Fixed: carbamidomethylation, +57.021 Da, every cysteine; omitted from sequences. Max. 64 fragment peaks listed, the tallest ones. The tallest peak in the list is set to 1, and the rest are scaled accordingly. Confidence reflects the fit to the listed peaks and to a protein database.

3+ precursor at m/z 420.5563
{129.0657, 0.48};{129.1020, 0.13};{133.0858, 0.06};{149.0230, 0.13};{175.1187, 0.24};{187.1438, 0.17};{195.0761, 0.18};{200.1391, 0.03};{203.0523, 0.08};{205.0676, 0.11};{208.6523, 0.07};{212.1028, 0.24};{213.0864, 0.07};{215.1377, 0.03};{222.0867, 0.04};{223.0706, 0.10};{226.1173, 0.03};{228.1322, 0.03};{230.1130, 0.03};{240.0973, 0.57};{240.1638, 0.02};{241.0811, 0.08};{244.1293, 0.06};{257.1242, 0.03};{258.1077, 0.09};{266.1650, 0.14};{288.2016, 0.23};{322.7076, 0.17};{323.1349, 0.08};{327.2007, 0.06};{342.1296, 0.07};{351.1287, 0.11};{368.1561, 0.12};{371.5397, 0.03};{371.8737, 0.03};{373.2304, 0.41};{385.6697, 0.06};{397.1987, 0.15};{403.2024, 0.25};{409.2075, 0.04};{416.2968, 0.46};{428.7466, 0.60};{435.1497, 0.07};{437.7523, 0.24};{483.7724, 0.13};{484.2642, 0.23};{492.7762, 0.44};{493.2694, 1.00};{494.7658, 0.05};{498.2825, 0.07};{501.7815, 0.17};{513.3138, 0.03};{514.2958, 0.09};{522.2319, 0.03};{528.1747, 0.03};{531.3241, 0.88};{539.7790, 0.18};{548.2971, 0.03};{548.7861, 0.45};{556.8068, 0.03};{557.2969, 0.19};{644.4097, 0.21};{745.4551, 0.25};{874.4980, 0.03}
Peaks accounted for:
175.1187: y1 +R
288.2016: y2 +L
416.2968: y3 +K
208.6523: y3++
531.3241: y4 +D
266.1650: y4++
644.4097: y5 +I
322.7076: y5++
745.4551: y6 +T
373.2304: y6++
874.4980: y7 +E
437.7523: y7++
501.7815: y8++ +Q
258.1077: b2 +EQ
200.1391: y3-NH3++
513.3138: y4-H2O
514.2958: y4-NH3
428.7466: y7-H2O++
492.7762: y8-H2O++
493.2694: y8-NH3++
556.8068: y9-H2O++
557.2969: y9-NH3++
240.0973: b2-H2O
241.0811: b2-NH3
368.1561: b3-H2O
230.1130: a2
187.1438: internal TI-CO
215.1377: internal TI
244.1293: internal DK
257.1242: internal QQ
Putative IDs: {"EQQETIDKLR": "almost certain, 99%"}
PTMs: none
Calculated mass: 1258.6517 Da
Error: -3.7 ppm
Intensity explained: 65%
Organism: Homo sapiens

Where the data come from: The specimen is from Homo sapiens. The sample was digested using trypsin. Precursor fragmentation: HCD.